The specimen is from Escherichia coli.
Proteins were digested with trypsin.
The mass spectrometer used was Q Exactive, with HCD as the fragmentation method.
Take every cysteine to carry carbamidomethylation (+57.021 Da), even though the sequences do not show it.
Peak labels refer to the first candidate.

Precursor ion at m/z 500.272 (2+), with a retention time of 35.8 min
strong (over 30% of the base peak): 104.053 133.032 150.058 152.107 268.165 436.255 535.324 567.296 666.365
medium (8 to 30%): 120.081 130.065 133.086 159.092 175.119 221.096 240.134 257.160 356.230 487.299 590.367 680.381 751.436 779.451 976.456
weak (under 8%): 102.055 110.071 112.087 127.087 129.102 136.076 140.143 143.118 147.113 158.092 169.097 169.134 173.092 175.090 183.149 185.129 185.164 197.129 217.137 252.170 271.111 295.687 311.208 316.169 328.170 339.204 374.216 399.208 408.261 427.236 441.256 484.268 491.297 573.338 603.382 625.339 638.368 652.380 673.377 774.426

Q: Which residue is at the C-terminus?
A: It is methionine (M).

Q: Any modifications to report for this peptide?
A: Yes, the peptide is modified: crotonylation on K5.

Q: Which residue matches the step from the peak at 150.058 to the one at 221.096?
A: The two peaks differ by 71.038; this matches alanine (A), residue mass 71.037.

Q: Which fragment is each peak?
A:
- 150.058: y1 +M
- 221.096: y2 +A
- 197.129: b2 +VP
- 268.165: b3 +A
- 339.204: b4 +A
- 535.324: b5 +K(+68.03)
- 666.365: b6 +M
- 779.451: b7 +L
- 316.169: y3-H2O
- 169.134: a2
- 311.208: a4
- 638.368: a6
- 169.097: PA internal
- 185.129: LA internal
- 240.134: PAA internal
- 328.170: K(+68.03)M internal
- 399.208: AK(+68.03)M internal
- 436.255: PAAK(+68.03) internal
- 441.256: K(+68.03)ML internal
- 567.296: PAAK(+68.03)M internal
- 680.381: PAAK(+68.03)ML internal
- 104.053: imm(M)

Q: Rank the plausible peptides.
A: VPAAK(+68.03)MLAM, probability 90%

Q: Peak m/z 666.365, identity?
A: The identity of the m/z 666.365 peak is b6: the first 6 residues (VPAAKM), charge 1+.

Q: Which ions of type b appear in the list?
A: b2, b3, b4, b5, b6 and b7.

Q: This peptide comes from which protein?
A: Trehalose-6-phosphate hydrolase (treC, P28904), residues 341 to 349.

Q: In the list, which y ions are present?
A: y1 and y2.